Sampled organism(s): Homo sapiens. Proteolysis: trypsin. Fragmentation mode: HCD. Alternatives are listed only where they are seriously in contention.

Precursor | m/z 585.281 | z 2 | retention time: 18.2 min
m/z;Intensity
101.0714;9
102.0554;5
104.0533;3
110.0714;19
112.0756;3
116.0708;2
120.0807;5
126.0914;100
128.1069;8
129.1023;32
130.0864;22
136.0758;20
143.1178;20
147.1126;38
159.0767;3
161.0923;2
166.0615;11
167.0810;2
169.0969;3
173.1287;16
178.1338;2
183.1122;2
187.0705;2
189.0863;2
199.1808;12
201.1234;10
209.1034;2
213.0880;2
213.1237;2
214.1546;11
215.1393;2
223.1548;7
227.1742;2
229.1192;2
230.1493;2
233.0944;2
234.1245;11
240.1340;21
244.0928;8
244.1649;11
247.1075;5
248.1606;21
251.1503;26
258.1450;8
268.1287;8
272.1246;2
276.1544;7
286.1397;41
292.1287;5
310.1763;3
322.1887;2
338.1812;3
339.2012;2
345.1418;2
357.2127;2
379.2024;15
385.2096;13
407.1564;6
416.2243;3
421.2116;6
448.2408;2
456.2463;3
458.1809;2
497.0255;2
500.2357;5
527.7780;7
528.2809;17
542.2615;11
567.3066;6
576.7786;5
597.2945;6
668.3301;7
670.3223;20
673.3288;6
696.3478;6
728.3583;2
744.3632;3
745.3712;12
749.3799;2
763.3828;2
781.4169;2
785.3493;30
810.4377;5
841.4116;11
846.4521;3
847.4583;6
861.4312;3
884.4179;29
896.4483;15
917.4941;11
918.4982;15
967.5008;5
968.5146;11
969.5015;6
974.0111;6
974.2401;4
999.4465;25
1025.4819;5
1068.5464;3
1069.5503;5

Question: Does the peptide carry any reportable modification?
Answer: Yes, modified as follows: acetylation on the N-terminus.

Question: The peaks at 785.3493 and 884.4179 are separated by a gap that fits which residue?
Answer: Subtraction gives 99.0686, which matches the residue mass of valine (V) (99.0684).

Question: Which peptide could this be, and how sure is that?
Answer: (ac)-KDVDGAYMTK (99%)

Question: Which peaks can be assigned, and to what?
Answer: 147.1126: y1 | 248.1606: y2 | 379.2024: y3 | 542.2615: y4 | 670.3223: y6 | 785.3493: y7 | 884.4179: y8 | 999.4465: y9 | 286.1397: b2 | 385.2096: b3 | 500.2357: b4 | 129.1023: y1-18 | 130.0864: y1-17 | 230.1493: y2-18 | 268.1287: b2-18 | 143.1178: a1 | 258.1450: a2 | 357.2127: a3 | 244.0928: internal DGA | 272.1246: internal VDG | 292.1287: internal GAY | 407.1564: internal DGAY | 104.0533: M immonium | 136.0758: Y immonium

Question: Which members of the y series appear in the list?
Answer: y1, y2, y3, y4, y6, y7, y8 and y9.

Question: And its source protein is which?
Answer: Keratin, type II cytoskeletal 1 (KRT1, P04264), residues 289 to 298.

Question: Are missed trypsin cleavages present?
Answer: After K1; 1 in total.